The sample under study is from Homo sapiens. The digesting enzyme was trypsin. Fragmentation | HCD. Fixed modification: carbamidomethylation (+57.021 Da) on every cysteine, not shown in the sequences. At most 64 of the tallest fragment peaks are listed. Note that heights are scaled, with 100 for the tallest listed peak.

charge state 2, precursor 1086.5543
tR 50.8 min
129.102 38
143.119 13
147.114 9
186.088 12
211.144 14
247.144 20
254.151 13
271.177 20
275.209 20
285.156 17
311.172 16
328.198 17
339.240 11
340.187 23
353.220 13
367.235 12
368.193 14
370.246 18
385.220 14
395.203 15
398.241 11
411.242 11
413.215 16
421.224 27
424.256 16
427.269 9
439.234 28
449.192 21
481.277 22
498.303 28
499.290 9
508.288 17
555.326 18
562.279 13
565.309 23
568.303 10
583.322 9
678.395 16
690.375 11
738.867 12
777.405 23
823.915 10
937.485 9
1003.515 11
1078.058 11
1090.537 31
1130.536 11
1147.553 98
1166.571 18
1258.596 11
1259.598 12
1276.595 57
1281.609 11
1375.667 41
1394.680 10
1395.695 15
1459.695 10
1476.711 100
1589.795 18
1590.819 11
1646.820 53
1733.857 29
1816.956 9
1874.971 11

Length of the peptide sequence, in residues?
Peptide length = 22 residues.

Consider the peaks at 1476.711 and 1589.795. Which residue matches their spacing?
The residue matching the gap of 113.084 is leucine or isoleucine (L/I), residue mass 113.084.

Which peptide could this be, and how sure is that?
  GAGIGGLGITVEGPSESKINCR [0.99]

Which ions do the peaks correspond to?
449.192 (y3); 562.279 (y4); 690.375 (y5); 777.405 (y6); 1090.537 (y9); 1147.553 (y10); 1276.595 (y11); 1375.667 (y12); 1476.711 (y13); 738.867 (y13^2); 1589.795 (y14); 1646.820 (y15); 823.915 (y15^2); 937.485 (y18^2); 186.088 (b3); 413.215 (b6); 583.322 (b8); 1395.695 (b16); 1130.536 (y10-NH3); 1258.596 (y11-H2O); 1459.695 (y13-NH3); 395.203 (b6-H2O); 508.288 (b7-H2O); 565.309 (b8-H2O); 678.395 (b9-H2O); 385.220 (a6); 555.326 (a8); 1078.058 (parent-NH3^2); 285.156 (int(GIGG)); 1259.598 (y11-H2O M+1)

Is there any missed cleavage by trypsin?
1 skipped, after K18.

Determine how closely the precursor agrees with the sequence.
Expected m/z 1086.5575; deviation -3.0 ppm.

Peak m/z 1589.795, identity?
Peak at m/z 1589.795, assigned y14: the last 14 residues (ITVEGPSESKINCR), charge 1+.

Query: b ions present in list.
b3, b6, b8 and b16.